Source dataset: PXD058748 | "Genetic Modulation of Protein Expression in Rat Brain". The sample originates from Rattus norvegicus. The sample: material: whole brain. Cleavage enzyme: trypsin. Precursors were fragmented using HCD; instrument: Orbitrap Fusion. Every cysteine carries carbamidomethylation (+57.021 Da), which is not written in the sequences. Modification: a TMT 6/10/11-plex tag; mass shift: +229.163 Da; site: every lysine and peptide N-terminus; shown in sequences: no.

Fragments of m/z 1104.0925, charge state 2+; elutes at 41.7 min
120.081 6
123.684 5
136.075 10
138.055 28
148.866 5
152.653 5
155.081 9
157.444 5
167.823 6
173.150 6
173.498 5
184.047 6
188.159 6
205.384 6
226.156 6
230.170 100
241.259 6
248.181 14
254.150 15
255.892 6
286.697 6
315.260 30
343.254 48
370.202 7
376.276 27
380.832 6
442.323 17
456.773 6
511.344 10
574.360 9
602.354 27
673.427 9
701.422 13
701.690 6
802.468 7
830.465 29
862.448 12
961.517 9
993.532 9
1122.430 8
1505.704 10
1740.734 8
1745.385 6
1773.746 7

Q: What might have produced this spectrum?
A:
1. LVCVEYPGVVQNEDK: 99%

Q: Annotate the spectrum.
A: 376.276: y1, 862.448: y5, 961.517: y6, 343.254: b1, 442.323: b2, 602.354: b3, 701.422: b4, 830.465: b5, 993.532: b6, 315.260: a1, 574.360: a3, 673.427: a4, 802.468: a5, 155.081: internal-PG, 254.150: internal-PGV, 136.075: imm. Y, 230.170: cleaved tag

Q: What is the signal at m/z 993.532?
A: Ion: b6. m/z: 993.532. Corresponds to the first 6 residues (LVCVEY), charge 1+.

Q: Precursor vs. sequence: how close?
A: Expected m/z 1104.0928; deviation -0.2 ppm.

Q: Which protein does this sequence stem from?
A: General transcription factor 3C polypeptide 5 (Gtf3c5, A1L1K6), residues 24 to 38.

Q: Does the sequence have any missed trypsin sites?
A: None.